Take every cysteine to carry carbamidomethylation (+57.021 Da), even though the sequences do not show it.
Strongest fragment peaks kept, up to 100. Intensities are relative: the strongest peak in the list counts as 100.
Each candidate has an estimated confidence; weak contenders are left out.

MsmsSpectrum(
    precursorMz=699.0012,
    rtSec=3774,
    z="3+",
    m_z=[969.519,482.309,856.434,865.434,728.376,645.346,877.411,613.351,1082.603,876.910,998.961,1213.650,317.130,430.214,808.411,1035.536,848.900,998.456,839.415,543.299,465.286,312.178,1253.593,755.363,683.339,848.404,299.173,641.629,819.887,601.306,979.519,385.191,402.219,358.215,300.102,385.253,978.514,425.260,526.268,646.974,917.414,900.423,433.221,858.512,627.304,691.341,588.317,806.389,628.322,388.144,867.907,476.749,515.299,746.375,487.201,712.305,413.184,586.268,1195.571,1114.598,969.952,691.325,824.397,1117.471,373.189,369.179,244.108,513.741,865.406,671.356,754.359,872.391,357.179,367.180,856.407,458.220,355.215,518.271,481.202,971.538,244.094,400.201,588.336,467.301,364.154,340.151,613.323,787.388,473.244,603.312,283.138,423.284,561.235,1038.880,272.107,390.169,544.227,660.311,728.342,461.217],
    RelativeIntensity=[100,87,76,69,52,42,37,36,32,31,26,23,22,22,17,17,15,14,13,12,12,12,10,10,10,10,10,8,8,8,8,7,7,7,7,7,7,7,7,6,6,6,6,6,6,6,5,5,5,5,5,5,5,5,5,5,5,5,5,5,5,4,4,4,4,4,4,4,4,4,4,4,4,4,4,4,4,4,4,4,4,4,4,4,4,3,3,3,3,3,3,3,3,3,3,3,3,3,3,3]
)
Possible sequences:
#1 VGWGGEGSLGCGIGYGYLHR (secure)
PTMs: only the fixed ones | Chemical formula: C93H135N27O27S | Precursor mass error: +3.6 ppm | Bonds covered: 16 of 19 | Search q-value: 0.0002 | Measured neutral mass: 2093.982 Da | Cleavage: one end was not made by the enzyme
Marked peaks:
- 865.43: y7
- 645.35: y5
- 877.41: y17++ 13C
- 876.91: y17++
- 998.96: y19++ 13C
- 808.41: y6
- 1035.54: y9
- 848.90: y16++ 13C
- 998.46: y19++
- 312.18: y2
- 755.36: y14++
- 683.34: y12++
- 848.40: y16++
- 819.89: y15++
- 979.52: y8 13C
- 978.51: y8
- 425.26: y3
- 900.42: b10
- 433.22: y7++
- 588.32: y4
- 628.32: y5-NH3
- 867.91: y17-H2O++
- 712.31: b8-H2O
- 586.27: b6
- 1195.57: y10
- 969.95: y18++
- 1117.47: b12
- 518.27: y9++
- 244.09: internal-GGE
- 400.20: b4

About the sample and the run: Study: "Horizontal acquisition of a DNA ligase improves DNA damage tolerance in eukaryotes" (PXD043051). The sample was prepared from Adineta vaga. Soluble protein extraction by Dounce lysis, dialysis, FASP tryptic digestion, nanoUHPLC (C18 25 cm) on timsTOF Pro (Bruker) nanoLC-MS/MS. Experimental condition: material: whole animal soluble protein extract. Protein cleavage by trypsin. The instrument was timsTOF Pro.